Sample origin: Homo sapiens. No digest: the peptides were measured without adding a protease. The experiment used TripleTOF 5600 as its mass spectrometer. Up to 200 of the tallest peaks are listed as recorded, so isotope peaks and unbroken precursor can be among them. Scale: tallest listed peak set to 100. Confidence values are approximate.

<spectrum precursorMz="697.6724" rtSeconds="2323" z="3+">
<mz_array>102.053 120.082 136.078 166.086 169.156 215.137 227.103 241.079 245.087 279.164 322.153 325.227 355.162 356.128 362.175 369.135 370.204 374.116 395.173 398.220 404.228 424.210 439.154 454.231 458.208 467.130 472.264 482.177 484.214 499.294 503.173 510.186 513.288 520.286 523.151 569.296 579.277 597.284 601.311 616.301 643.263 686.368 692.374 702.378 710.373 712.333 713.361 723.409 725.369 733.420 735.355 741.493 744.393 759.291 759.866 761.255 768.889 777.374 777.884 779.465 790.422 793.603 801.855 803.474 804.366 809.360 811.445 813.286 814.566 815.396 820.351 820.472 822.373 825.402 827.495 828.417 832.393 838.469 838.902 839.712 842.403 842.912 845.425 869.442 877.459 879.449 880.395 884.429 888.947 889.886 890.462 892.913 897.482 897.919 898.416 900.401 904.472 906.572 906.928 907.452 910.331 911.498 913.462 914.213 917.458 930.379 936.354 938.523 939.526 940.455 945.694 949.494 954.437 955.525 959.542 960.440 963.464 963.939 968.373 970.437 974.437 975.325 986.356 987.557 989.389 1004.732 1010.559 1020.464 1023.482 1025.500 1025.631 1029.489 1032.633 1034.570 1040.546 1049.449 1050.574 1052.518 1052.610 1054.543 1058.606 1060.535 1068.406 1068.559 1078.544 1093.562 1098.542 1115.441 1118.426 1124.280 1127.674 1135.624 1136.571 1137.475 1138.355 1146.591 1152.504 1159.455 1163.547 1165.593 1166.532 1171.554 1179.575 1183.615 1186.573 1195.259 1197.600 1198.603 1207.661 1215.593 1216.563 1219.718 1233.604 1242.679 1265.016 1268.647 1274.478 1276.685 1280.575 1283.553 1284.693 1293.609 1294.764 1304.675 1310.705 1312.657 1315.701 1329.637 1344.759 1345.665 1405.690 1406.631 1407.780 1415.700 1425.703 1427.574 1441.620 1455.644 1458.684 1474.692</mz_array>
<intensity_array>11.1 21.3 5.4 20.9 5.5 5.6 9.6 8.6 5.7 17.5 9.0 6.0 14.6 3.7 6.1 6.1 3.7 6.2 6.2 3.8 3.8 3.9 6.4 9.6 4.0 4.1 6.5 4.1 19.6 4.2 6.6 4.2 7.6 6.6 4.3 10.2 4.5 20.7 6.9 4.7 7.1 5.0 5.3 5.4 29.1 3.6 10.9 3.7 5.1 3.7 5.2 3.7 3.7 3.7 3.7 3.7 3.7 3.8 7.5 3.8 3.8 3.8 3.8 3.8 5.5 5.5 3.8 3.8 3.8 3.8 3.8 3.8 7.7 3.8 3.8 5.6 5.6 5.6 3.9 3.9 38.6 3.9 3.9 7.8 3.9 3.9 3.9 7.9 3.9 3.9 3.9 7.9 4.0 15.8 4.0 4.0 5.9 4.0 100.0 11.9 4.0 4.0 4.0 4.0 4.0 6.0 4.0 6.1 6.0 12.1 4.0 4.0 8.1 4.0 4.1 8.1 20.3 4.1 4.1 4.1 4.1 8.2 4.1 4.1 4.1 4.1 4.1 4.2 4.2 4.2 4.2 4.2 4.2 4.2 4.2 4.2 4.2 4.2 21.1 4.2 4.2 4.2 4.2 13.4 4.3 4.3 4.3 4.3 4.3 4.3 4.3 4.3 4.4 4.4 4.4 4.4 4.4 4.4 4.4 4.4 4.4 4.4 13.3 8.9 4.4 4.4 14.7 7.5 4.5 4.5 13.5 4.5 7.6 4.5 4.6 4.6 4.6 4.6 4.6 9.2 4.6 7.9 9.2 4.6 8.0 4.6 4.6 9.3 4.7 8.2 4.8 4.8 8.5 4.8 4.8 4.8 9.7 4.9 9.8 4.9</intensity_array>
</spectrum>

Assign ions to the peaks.
ion	m/z
y1 +F	166.086
y2 +L	279.164
y9	1152.504
b5	597.284
b6 +I	710.373
b7 +K	838.469
b9 +TL	1052.610
b11 +EE	1310.705
b12 +D	1425.703
b12^2	713.361
b13^2 +E	777.884
b14^2 +E	842.403
b15^2 +E	906.928
b16^2 +L	963.464
b5-H2O	579.277
b6-H2O	692.374
b7-H2O	820.472
b9-H2O	1034.570
b13-H2O^2	768.889
b15-H2O^2	897.919
a5	569.296
int PEQ	355.162
int EED	374.116
int QEIK	499.294
imm E	102.053
imm F	120.082
b14^2+i	842.912
b15-H2O^2+i	898.416

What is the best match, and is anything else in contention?
LPEQEIKTLEEDEEELF
Certainty: 98%

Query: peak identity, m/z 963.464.
m/z: 963.464 | Ion: b16^2 | Description: the first 16 residues (LPEQEIKTLEEDEEEL), charge 2+

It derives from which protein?
Ran-specific GTPase-activating protein (RANBP1, P43487), residues 33 to 49.

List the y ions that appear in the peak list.
y1, y2 and y9.

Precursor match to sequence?
We calculate m/z 697.6720, so the error is +0.5 ppm.